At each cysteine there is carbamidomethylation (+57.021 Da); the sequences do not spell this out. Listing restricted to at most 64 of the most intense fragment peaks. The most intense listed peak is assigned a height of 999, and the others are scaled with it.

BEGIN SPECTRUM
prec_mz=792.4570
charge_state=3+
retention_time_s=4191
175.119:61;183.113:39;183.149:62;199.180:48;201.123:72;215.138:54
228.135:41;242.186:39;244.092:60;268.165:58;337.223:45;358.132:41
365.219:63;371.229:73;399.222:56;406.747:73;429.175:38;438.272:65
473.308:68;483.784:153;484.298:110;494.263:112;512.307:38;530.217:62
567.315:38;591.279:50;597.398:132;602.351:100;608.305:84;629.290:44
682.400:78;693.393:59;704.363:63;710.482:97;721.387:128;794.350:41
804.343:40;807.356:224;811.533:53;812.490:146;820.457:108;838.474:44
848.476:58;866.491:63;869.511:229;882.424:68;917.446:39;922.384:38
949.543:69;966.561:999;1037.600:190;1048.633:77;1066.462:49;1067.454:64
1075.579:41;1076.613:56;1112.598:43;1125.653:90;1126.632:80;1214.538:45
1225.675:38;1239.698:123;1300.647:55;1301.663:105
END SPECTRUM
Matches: {"IKEIIITAGGENVAPGPIENLVK": "99%"}
Calculated mass: 2374.3472 Da | Bond coverage: 13 of 22 | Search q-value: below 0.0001
Fragment ions:
  966.561 y9+
  869.511 y8+
  1037.600 y10+
  483.784 y9++
  812.490 y7+
  597.398 b5+
  1239.698 b12+
  494.263 int PGPIE
  602.351 y5+
  710.482 b6+
  1125.653 b11+
  608.305 int PGPIEN
  371.229 b3+
  406.747 y7++
  949.543 y9-NH3+
  473.308 y4+
  365.219 int PGPI
  244.092 int EN
  268.165 int VAP
  215.138 int IT
  811.533 b7+
  228.135 int NL
  242.186 b2+
  567.315 int PIENL

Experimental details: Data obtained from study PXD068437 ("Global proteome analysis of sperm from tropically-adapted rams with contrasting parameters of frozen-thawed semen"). Source organism: Ovis aries. Sample conditions: strain: hair sheep. The digest was prepared with trypsin. The instrument used was Q Exactive Plus.